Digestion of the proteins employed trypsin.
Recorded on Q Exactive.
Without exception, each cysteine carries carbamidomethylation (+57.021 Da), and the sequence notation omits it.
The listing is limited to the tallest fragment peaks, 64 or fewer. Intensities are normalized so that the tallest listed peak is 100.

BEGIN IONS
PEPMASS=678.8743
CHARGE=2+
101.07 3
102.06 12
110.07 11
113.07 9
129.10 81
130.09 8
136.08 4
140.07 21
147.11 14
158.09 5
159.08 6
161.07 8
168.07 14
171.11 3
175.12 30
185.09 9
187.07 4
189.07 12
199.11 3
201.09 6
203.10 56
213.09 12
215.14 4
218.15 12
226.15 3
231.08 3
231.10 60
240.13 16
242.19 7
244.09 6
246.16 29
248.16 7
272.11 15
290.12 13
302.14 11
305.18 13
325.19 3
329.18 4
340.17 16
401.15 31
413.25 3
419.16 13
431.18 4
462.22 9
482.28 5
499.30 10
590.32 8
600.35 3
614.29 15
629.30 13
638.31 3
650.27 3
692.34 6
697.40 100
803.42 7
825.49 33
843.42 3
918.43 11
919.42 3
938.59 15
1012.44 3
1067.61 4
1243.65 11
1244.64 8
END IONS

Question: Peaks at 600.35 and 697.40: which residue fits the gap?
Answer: Peak-to-peak difference 97.05; matches proline (P), residue mass 97.05.

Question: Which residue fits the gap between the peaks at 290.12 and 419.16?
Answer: Difference 129.04, in line with glutamate (E) (residue mass 129.04).

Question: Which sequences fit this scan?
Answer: GMTEIKPTPVQR - 90%

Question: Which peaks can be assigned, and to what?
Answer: [(101.07, "imm. Q"), (102.06, "imm. E"), (158.09, "y1-NH3"), (161.07, "a2"), (175.12, "y1"), (189.07, "b2"), (272.11, "b3-H2O"), (290.12, "b3"), (325.19, "int(PVQ)"), (401.15, "b4-H2O"), (413.25, "y7^2"), (419.16, "b4"), (482.28, "y4-NH3"), (499.30, "y4"), (600.35, "y5"), (697.40, "y6"), (825.49, "y7"), (938.59, "y8")]

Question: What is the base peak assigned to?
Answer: The signal at m/z 697.40 corresponds to y6, namely the last 6 residues (PTPVQR), charge 1+.

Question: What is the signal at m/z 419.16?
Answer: The peak at m/z 419.16 belongs to b4, i.e. the first 4 residues (GMTE), charge 1+.